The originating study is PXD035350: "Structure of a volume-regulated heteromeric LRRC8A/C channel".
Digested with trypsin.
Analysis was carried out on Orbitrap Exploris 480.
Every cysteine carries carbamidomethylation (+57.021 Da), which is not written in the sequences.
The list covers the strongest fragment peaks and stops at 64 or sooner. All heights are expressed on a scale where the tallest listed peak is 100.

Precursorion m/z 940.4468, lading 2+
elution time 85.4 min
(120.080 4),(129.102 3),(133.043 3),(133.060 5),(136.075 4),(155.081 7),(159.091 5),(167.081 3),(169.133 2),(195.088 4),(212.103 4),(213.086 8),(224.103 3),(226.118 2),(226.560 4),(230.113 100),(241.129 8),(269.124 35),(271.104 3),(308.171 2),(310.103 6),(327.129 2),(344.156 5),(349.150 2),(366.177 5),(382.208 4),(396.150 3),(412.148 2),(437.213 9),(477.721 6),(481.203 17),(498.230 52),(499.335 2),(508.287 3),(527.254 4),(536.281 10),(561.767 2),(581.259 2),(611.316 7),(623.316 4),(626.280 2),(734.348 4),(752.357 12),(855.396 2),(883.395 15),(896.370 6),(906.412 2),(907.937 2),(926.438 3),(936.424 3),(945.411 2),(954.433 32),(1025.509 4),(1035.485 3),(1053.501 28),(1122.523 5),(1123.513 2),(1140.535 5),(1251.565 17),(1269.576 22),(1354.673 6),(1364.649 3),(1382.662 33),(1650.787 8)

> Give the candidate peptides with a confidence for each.
HGLEVSEMAVSELPGNPN
P(correct): 99%

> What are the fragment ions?
y1 at 133.06, int(PG) at 155.08, b2 at 195.09, y2-H2O at 212.10, y2-NH3 at 213.09, y2 at 230.11, int(PGN) at 269.12, b3 at 308.17, y3-NH3 at 327.13, y3 at 344.16, int(PGNP) at 366.18, int(LPGN) at 382.21, b4 at 437.21, b9++ at 477.72, y5-NH3 at 481.20, y5 at 498.23, a5 at 508.29, b10++ at 527.25, b5 at 536.28, b11-H2O++ at 561.77, y6 at 611.32, b6 at 623.32, b7-H2O at 734.35, b7 at 752.36, a8 at 855.40, b8 at 883.40, a9 at 926.44, b9-H2O at 936.42, b9 at 954.43, a10 at 1025.51, b10-H2O at 1035.49, b10 at 1053.50, b11-H2O at 1122.52, b11 at 1140.54, b12-H2O at 1251.57, b12 at 1269.58, a13 at 1354.67, b13-H2O at 1364.65, b13 at 1382.66, b16 at 1650.79